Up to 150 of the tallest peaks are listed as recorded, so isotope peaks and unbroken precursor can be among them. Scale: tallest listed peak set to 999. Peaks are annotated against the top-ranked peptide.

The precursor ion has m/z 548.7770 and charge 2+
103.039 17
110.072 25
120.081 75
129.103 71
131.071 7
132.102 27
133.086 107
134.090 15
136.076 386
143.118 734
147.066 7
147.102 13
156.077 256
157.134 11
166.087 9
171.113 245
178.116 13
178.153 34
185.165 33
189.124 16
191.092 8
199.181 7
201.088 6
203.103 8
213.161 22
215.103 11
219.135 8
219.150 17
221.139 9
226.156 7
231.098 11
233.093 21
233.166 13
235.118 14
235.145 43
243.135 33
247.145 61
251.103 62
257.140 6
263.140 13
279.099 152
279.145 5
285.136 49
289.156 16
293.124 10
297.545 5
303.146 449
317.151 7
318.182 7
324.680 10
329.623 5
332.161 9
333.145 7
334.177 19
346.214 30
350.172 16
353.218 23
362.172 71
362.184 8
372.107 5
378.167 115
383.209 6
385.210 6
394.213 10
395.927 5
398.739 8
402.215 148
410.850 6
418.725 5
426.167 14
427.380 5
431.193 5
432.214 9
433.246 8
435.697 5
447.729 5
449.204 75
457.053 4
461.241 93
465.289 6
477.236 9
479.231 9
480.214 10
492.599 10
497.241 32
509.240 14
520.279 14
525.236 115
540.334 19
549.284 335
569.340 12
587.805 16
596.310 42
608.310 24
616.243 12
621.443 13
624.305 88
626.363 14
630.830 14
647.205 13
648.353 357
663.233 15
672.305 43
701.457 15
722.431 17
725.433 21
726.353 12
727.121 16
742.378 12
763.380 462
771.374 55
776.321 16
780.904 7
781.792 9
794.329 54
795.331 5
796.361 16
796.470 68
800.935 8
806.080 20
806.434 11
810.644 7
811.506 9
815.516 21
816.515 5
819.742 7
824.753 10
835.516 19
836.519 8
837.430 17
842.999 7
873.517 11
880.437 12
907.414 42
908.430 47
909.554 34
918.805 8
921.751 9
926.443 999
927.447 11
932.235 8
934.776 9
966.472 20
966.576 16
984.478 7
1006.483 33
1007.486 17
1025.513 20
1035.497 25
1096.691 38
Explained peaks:
- y1, 156.08
- y2, 303.15
- y3, 402.22
- y5, 648.35
- y5++, 324.68
- y6, 763.38
- y7, 926.44
- y8, 1025.51
- b2, 171.11
- b3, 334.18
- b4, 449.20
- y2-H2O, 285.14
- y7-H2O, 908.43
- b4-H2O, 431.19
- a2, 143.12
- internal-DV, 215.10
- internal-VF-CO, 219.15
- internal-VY-CO, 235.15
- internal-VF, 247.15
- internal-YD-CO, 251.10
- internal-VY, 263.14
- internal-YD, 279.10
- internal-VFV, 346.21
- internal-DVF, 362.17
- internal-VYD, 378.17
- internal-FVF, 394.21
- internal-DVFV, 461.24
- internal-VYDV, 477.24
- internal-YDVF, 525.24
- immonium H, 110.07
- immonium F, 120.08
- immonium Y, 136.08
- y7 isotope, 927.45
Top hit: AVYDVFVFH, 99%
Mods: none
Chemical formula: C55H73N11O13
Precursor error: +0.5 ppm
Share of listed intensity explained: 69%
Bond coverage: 7 of 8
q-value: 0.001
Organism: Homo sapiens
Neutral mass: 1095.539 Da
Order not shown by the fragments: V5-F6

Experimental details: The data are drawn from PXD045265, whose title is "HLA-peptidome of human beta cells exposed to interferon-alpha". Sample source (organism): Homo sapiens. Immunopeptidomics of the human ECN90 beta-cell line, resting or exposed to interferon-alpha, to see how the cytokine changes the HLA class I peptide repertoire. Only interferon-alpha-treated runs are present in this subset, with biological replicates split into odd and even HPLC fractions. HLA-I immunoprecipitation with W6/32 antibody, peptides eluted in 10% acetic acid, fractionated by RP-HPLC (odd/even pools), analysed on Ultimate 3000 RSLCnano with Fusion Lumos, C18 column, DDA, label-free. Conditions of this sample: strain: ECN90 beta-cell line; material: pancreatic beta cells; treatment: interferon-alpha; fraction: even HPLC fractions pool. No protease was added before measurement.